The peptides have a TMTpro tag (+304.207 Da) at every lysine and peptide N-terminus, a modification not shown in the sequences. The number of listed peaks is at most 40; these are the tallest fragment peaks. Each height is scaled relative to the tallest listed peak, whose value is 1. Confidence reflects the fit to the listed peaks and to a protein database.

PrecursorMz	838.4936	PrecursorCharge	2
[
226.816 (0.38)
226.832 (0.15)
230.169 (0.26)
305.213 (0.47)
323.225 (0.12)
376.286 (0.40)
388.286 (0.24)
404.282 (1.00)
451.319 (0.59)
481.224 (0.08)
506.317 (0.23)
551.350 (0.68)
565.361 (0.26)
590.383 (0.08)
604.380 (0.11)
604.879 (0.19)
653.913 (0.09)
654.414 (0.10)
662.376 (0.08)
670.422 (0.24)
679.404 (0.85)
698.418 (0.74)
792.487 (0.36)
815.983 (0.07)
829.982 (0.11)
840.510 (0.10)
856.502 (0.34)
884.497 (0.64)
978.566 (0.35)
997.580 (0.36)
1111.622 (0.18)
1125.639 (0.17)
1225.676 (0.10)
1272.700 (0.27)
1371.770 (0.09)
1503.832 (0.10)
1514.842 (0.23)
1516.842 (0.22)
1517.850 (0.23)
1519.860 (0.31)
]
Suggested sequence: VFFWINNK
Probability correct: 99%
PTMs: only the fixed ones; Chemical formula: C70[13C]14H124N14[15N]4O17; Calculated monoisotopic mass: 1674.9743 Da; Cleavages seen: 7 of 7; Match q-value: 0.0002; Protein: NADH dehydrogenase I chain G (nuoG, Q6MIR8); Residues: 316-323; Species: Bdellovibrio bacteriovorus; Order taken from the database: none
Matched peaks:
ion	m/z
y1+ +K	451.319
y2+ +N	565.361
y3+ +N	679.404
y4+ +I	792.487
y5+ +W	978.566
y6+ +F	1125.639
y7+ +F	1272.700
b1+ +V	404.282
b2+ +F	551.350
b3+ +F	698.418
b4+ +W	884.497
b5+ +I	997.580
b6+ +N	1111.622
b7+ +N	1225.676
y3-NH3+	662.376
a1+	376.286
a3+	670.422
a4+	856.502
prec-NH3++	829.982
internal FFW	481.224
intact tag	305.213

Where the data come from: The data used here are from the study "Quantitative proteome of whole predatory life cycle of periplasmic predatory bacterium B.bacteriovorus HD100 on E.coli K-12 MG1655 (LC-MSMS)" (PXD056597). Taxonomy: Bdellovibrio bacteriovorus HD100. Recorded for this sample: strain: HD100 and K-12 MG1655; material: cell pellet; genotype: wild type; medium: Ca/HEPES buffer. Protein digestion was performed with trypsin. The mass spectrometer used for acquisition was Orbitrap Fusion Lumos.